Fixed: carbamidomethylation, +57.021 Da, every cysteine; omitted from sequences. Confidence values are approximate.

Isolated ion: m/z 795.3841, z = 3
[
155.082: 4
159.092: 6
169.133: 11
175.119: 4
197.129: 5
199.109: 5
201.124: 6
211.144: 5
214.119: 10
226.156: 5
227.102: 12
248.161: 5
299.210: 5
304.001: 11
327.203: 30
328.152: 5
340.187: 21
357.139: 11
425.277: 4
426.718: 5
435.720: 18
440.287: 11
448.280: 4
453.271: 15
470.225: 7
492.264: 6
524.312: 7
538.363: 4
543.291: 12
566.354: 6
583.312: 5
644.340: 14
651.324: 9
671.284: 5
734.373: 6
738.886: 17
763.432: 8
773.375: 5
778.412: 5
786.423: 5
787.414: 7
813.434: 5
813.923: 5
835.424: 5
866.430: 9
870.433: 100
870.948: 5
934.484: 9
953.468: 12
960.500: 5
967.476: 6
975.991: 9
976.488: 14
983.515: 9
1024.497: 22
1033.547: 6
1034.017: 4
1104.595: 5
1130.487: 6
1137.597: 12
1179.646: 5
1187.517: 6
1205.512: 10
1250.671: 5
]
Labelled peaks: {"y1": 175.12, "y5": 543.29, "y6": 644.34, "y7": 773.38, "y8": 870.43, "y8++": 435.72, "y9": 983.52, "y9++": 492.26, "y11": 1179.65, "b13": 1205.51, "y8-H2O++": 426.72, "y15-NH3++": 738.89, "b7-H2O": 671.28, "b12-H2O": 1130.49, "b13-H2O": 1187.52, "int(PET)": 328.15, "Imm-W": 159.09}
Match: EGASSWASDGSLGPVLPETPSSPR 0.90
Monoisotopic mass: 2383.1292 Da | Mass error: +0.5 ppm | Explained intensity: 37% | Cleavages seen: 7 of 23 | From protein: LIM domain-containing protein 1 (LIMD1, G5E5X0) | Protein positions: 401-424 | Species: Bos taurus | Stretches of unproven order: E1-G13, P14-V15, P20-P23
Apparently also in the isolation window: IPELLASGM(ox)VDSLTK, 2+, precursor 795.43. Ions: b2 211.14, y2 248.16, b3 340.19, y4 448.28, b4 453.27, b5 566.35, y8 866.43, y9 953.47, y10 1024.50, y12 1250.67

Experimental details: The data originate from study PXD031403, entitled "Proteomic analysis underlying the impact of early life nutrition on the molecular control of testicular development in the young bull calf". Sample source (organism): Bos taurus. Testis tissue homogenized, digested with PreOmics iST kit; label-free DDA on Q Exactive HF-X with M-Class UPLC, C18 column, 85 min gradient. Proteins were cut into peptides with trypsin. Fragmentation by HCD.